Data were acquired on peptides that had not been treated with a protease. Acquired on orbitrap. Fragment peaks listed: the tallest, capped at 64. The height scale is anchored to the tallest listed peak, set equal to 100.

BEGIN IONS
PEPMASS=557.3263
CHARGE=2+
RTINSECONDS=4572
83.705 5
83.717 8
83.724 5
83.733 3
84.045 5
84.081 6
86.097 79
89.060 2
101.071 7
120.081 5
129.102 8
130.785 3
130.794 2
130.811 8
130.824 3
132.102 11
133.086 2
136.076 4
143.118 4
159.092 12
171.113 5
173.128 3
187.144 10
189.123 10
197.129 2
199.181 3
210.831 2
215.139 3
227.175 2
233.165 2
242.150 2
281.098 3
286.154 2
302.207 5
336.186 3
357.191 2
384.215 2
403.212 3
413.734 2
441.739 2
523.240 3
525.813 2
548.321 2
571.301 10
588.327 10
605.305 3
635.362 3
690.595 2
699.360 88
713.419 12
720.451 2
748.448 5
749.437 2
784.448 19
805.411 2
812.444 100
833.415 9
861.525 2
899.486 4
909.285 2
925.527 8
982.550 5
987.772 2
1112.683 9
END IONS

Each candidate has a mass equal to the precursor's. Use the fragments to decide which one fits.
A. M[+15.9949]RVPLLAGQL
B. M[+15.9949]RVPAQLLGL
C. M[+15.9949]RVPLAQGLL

B.

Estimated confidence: very strong
Annotation:
- Imm-Q-NH3, 84.05
- Imm-L/I, 86.10
- Imm-Q, 101.07
- y1, 132.10
- y2-H2O, 171.11
- y2, 189.12
- int(VP), 197.13
- int(LL-CO), 199.18
- int(LL), 227.18
- int(QL), 242.15
- b5^2+, 286.15
- y3, 302.21
- b3, 403.21
- prec-H2O^2+, 548.32
- b5, 571.30
- b6-CH4SO, 635.36
- b6, 699.36
- b7-CH4SO, 748.45
- a7, 784.45
- b7, 812.44
- b8-CH4SO, 861.53
- b8, 925.53
- b9, 982.55